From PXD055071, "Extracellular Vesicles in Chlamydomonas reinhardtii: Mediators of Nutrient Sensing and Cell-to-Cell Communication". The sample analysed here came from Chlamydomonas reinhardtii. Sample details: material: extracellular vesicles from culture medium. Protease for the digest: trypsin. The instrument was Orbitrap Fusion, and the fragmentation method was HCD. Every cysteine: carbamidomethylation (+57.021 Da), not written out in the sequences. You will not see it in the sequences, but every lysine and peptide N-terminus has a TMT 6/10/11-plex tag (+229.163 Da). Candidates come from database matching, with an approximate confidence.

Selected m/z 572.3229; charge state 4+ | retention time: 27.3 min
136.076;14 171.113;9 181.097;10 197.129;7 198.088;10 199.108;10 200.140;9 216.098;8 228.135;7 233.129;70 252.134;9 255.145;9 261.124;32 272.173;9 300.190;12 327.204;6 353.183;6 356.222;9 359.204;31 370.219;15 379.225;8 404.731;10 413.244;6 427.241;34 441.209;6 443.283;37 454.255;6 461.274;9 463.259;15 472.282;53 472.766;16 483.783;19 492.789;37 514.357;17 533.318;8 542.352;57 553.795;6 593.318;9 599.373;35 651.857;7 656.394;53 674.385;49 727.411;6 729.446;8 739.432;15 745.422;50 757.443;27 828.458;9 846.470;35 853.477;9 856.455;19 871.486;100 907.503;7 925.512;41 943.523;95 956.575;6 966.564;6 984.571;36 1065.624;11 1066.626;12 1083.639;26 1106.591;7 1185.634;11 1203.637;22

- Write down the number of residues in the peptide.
  21 residues.

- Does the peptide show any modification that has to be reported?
  None.

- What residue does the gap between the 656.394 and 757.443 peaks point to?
  For a gap of 101.049, the match is threonine (T), with residue mass 101.048.

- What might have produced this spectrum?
  VGGVGGTNLVPYPTATTISPR [very strong, 99%]

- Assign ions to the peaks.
  272.173: y(2) | 359.204: y(3) | 674.385: y(6) | 745.422: y(7) | 846.470: y(8) | 943.523: y(9) | 1106.591: y(10) | 553.795: y(10)++ | 1203.637: y(11) | 651.857: y(12)++ | 443.283: b(3) | 542.352: b(4) | 599.373: b(5) | 656.394: b(6) | 757.443: b(7) | 871.486: b(8) | 984.571: b(9) | 1083.639: b(10) | 255.145: y(2)-NH3 | 228.135: y(4)-NH3++ | 727.411: y(7)-H2O | 828.458: y(8)-H2O | 925.512: y(9)-H2O | 463.259: y(9)-H2O++ | 1185.634: y(11)-H2O | 593.318: y(11)-H2O++ | 739.432: b(7)-H2O | 853.477: b(8)-H2O | 966.564: b(9)-H2O | 1065.624: b(10)-H2O | 514.357: a(4) | 729.446: a(7) | 956.575: a(9) | 171.113: internal PT-CO | 181.097: internal PT-H2O | 197.129: internal VP | 198.088: internal TN-H2O | 199.108: internal PT | 216.098: internal TN | 233.129: internal PY-CO | 261.124: internal PY | 327.204: internal NLV | 136.076: imm Y | 1066.626: b(10)-H2O M+1

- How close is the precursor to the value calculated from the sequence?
  The theoretical value, m/z 572.3218, yields a relative error of +1.9 ppm.